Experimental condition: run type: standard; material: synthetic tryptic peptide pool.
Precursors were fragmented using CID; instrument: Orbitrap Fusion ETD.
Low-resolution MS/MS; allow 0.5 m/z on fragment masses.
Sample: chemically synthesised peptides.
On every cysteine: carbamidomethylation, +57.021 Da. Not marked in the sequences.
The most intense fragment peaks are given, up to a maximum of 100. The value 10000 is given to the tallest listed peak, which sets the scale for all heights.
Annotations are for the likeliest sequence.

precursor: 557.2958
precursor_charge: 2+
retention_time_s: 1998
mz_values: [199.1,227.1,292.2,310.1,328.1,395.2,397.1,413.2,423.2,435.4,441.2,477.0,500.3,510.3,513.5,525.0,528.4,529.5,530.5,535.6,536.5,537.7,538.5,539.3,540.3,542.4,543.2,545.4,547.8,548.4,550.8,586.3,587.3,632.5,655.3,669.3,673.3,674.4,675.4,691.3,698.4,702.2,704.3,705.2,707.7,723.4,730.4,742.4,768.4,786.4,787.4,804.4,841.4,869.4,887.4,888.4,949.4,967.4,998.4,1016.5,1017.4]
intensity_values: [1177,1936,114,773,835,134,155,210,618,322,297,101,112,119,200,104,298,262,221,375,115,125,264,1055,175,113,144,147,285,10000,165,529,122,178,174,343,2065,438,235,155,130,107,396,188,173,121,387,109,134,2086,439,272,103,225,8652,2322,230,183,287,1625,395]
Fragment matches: 586.3: y4 | 673.3: y5 | 786.4: y6 | 887.4: y7 | 1016.5: y8 | 227.1: b2 | 328.1: b3 | 441.2: b4 | 804.4: b7 | 869.4: y7-H2O | 998.4: y8-H2O | 949.4: b8-H2O | 199.1: a2 | 413.2: a4 | 548.4: parent-H2O 2+ | 587.3: y4 M+1 | 674.4: y5 M+1 | 888.4: y7 M+1 | 1017.4: y8 M+1
Interpretation: PETLSYLYK (confidence 99%)
Modified residues: none
Formula: C53H80N10O16
Calculated monoisotopic mass: 1112.5754 Da
Matched intensity: 77%
Bond coverage: 6 of 8
Termini: one end was not made by the enzyme